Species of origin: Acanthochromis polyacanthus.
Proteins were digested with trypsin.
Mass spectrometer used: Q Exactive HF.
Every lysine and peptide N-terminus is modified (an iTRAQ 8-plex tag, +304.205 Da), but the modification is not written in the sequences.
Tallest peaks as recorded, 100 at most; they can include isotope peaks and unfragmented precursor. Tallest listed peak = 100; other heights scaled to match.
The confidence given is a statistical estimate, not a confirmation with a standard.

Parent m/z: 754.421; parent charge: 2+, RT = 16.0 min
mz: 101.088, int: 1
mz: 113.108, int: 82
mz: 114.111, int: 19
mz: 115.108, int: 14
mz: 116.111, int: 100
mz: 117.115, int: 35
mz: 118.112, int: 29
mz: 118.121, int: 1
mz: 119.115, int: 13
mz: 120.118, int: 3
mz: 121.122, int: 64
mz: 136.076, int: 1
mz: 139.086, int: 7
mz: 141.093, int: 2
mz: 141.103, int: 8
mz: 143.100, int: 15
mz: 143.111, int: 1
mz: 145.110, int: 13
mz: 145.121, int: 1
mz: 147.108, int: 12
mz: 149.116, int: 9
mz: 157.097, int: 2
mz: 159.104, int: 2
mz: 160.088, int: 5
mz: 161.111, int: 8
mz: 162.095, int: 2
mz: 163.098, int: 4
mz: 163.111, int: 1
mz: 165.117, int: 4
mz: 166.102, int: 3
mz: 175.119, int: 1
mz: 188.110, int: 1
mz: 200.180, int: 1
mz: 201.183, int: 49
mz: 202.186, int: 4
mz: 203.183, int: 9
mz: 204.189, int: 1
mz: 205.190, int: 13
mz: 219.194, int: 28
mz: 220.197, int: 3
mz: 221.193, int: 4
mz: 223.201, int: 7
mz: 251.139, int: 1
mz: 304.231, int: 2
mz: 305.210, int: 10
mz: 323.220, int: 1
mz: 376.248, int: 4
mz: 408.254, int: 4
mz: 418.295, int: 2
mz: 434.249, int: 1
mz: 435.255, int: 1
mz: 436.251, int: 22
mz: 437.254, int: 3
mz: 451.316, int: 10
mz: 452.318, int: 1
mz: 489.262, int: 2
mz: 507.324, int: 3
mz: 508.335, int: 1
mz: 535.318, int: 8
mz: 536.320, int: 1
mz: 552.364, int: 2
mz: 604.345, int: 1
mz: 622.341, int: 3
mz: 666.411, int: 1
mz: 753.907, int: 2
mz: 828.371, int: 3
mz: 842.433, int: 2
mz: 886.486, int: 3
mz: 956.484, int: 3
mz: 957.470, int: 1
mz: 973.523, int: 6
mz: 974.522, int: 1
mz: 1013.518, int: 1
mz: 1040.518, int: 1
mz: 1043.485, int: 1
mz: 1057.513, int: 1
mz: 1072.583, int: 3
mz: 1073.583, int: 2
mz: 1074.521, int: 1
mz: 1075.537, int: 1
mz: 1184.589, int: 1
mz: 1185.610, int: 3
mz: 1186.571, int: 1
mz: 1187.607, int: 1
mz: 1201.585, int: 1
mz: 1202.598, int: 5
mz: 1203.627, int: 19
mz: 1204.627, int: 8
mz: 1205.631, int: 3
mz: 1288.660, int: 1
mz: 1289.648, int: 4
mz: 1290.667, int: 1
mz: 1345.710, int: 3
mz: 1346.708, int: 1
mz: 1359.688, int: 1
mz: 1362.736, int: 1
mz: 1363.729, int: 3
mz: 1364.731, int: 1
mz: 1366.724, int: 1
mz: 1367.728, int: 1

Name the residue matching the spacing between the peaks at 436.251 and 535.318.
The difference is 99.067, which corresponds to valine (V), residue mass 99.068.

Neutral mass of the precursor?
1506.827 Da, which is the difference m/z − 1.00728 multiplied by 2.

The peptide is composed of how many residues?
The peptide has 8 residues.

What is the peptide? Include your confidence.
MVSGYNTK
Probability correct: 0.99

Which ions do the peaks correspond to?
ion	m/z
tag reporter	113.108
tag reporter	114.111
tag reporter	115.108
tag reporter	116.111
tag reporter	117.115
tag reporter	118.112
tag reporter	118.121
tag reporter	119.115
tag reporter	120.118
tag reporter	121.122
immonium Y	136.076
cleaved tag	305.210
a1+	408.254
b1+	436.251
b1+ M+1	437.254
y1+	451.316
y1+ M+1	452.318
a2+	507.324
b2+	535.318
b2+ M+1	536.320
y2+	552.364
b3-H2O+	604.345
b3+	622.341
y3+	666.411
b5+	842.433
y5+	886.486
b6+	956.484
y6+	973.523
y6+ M+1	974.522
b7+	1057.513
y7+	1072.583
y7+ M+1	1073.583

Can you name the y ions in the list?
y1, y2, y3, y5, y6 and y7.

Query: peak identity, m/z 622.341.
Assignment for m/z 622.341: b3+, i.e. the first 3 residues (MVS), charge 1+.

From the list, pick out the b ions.
b1, b2, b3, b5, b6 and b7.